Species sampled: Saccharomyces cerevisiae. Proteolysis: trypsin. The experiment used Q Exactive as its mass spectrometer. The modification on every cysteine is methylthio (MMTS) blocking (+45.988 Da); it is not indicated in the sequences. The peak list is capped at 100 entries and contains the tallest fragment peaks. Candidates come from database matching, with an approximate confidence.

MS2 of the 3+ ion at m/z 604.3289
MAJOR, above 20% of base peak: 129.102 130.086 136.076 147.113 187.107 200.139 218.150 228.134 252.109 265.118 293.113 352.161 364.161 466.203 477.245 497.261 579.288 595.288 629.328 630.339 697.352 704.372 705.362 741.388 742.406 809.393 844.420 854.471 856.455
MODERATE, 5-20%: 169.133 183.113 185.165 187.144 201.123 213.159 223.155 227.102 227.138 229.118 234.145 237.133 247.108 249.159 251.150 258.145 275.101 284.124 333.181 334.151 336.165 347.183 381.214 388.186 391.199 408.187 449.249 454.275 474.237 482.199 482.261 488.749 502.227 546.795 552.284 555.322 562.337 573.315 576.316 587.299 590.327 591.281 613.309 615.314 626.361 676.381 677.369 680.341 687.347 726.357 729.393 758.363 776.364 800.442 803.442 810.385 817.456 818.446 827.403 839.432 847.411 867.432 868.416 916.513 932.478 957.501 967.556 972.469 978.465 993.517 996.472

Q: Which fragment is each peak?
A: 147.113: y1+ +K | 454.275: y4+ +GHI | 555.322: y5+ +T | 626.361: y6+ +A | 741.388: y7+ +D | 854.471: y8+ +I | 967.556: y9+ +L | 229.118: b2+ +DL | 697.352: b6+ | 844.420: b7+ +F | 957.501: b8+ +L | 129.102: y1-H2O+ | 130.086: y1-NH3+ | 201.123: a2+

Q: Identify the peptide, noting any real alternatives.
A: DLKPENFLIDATGHIK (prob. 0.99)

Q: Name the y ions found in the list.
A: y1, y4, y5, y6, y7, y8 and y9.

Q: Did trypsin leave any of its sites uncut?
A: Missed cleavages: none.

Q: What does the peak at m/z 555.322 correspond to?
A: The annotation at m/z 555.322 is y5+, which stands for the last 5 residues (TGHIK), charge 1+.

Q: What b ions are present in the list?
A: b2, b6, b7 and b8.